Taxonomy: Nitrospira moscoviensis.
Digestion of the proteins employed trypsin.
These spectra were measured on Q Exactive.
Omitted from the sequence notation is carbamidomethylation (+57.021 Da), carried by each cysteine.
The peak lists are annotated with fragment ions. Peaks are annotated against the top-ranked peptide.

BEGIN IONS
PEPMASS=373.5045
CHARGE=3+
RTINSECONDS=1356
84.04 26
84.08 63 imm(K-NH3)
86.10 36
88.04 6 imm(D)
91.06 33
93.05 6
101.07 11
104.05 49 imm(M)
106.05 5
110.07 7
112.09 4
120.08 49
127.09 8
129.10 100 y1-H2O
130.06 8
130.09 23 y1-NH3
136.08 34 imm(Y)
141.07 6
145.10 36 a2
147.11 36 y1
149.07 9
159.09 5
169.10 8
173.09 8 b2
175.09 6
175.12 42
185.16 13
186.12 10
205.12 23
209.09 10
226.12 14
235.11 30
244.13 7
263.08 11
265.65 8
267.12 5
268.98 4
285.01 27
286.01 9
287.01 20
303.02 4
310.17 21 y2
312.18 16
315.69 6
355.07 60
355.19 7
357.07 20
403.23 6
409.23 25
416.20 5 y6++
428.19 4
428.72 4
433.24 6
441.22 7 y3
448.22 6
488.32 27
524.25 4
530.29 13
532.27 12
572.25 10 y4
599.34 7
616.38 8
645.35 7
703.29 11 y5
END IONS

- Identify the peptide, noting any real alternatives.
  1. TADKMMMYK (confidence 0.99)

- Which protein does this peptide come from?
  Glutamine synthetase (glnA, A0A0K2G9R8), residues 230 to 238.

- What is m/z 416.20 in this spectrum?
  The signal at m/z 416.20 corresponds to y6++, namely the last 6 residues (KMMMYK), charge 2+.